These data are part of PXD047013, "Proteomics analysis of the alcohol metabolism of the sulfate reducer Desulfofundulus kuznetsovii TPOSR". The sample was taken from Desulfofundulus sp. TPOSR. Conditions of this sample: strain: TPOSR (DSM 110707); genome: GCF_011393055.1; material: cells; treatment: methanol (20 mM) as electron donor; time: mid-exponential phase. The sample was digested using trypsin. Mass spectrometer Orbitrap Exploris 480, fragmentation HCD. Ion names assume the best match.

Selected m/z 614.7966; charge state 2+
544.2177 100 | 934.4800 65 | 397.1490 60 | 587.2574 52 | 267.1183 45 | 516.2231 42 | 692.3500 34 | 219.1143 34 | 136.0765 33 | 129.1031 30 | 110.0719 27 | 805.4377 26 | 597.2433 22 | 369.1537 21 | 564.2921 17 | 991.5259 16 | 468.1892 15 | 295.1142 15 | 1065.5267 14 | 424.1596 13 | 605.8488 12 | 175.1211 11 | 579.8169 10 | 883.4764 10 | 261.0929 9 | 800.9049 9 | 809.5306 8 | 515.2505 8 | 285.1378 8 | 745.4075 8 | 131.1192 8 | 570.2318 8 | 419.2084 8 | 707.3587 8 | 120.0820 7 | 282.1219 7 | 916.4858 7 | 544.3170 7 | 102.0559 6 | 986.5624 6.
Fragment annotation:
mz,ion
175.12,y1
564.29,y4
692.35,y5
805.44,y6
934.48,y7
1065.53,y8
295.11,b2
424.16,b3
916.49,y7-18
267.12,a2
102.06,immonium E
120.08,immonium F
136.08,immonium Y
Best match: YMELQNQFR - high
Modified residues: none
Precursor mass error: +6.5 ppm
Cleavages seen: 6 of 8
Observed mass: 1227.579 Da
Order not fixed by the main ion series: N6-F8